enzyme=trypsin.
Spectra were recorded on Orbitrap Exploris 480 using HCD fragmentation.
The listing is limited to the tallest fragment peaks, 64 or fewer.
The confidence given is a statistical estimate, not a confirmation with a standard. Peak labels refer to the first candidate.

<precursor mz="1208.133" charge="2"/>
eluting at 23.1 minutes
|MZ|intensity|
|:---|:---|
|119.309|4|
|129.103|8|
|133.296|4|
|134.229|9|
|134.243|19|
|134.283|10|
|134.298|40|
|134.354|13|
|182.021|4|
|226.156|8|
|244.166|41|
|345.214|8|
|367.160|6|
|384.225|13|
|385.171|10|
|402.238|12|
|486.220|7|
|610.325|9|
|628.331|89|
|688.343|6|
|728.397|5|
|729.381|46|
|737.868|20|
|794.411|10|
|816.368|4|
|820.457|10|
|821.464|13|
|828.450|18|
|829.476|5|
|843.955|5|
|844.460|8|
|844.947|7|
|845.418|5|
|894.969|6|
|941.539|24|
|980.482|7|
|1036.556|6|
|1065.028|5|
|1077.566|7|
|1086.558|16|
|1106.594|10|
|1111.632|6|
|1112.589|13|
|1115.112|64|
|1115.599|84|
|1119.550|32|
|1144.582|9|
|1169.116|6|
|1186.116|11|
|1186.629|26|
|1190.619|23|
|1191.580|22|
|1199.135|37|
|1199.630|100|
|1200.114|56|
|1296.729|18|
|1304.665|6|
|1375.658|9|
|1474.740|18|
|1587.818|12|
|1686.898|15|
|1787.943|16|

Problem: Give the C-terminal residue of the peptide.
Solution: K, lysine.

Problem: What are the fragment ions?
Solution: 244.166 (y2); 345.214 (y3); 402.238 (y4); 628.331 (y6); 729.381 (y7); 828.450 (y8); 941.539 (y9); 1111.632 (y11); 1296.729 (y13); 1115.112 (y21++); 728.397 (b7); 1119.550 (b10); 1375.658 (b13); 688.343 (b13++); 1474.740 (b14); 737.868 (b14++); 1587.818 (b15); 794.411 (b15++); 1686.898 (b16); 843.955 (b16++); 1787.943 (b17); 1086.558 (b21++); 129.103 (y1-H2O); 226.156 (y2-H2O); 384.225 (y4-H2O); 610.325 (y6-H2O); 1106.594 (y21-NH3++); 1077.566 (b21-H2O++); 1199.135 (p-H2O++); 1199.630 (p-NH3++); 385.171 (int(TPEG)); 844.460 (b16++ iso1)

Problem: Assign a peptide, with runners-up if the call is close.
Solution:
* ADGTRVKFEDNAAVIVTPEGTPK (prob. 99%)

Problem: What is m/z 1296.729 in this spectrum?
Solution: m/z 1296.729 represents y13, namely the last 13 residues (NAAVIVTPEGTPK), charge 1+.

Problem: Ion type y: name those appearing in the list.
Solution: y2, y3, y4, y6, y7, y8, y9, y11, y13 and y21.

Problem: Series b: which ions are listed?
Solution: b7, b10, b13, b14, b15, b16, b17 and b21.

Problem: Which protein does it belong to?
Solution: Large ribosomal subunit protein uL14 (rpl14, Q6LXE3, Methanococcus maripaludis), residues 83 to 105.